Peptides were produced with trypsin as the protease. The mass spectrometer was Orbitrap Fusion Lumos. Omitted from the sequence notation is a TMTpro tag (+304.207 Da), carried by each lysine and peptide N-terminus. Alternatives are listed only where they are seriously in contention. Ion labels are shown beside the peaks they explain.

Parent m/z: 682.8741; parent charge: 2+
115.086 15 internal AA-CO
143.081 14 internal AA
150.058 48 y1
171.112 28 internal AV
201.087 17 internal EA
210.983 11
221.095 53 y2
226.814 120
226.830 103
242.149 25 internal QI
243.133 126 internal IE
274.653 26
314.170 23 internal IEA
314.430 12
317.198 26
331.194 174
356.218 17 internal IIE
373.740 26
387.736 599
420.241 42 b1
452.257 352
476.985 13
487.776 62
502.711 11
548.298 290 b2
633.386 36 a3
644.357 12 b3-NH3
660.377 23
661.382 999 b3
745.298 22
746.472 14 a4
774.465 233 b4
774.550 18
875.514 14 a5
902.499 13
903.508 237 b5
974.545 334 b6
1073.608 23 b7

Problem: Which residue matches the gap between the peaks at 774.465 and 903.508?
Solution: Observed difference: 129.043. Matching residue: glutamate (E). Residue mass: 129.043.

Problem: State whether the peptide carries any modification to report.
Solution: No, none.

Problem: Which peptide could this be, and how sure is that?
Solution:
- DQIIEAVAAM (very high)

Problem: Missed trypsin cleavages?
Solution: No missed sites.

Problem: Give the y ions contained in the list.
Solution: y1 and y2.

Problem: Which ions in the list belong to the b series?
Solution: b1, b2, b3, b4, b5, b6 and b7.

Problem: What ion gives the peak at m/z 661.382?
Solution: Ion b3 is the peak at m/z 661.382: the first 3 residues (DQI), charge 1+.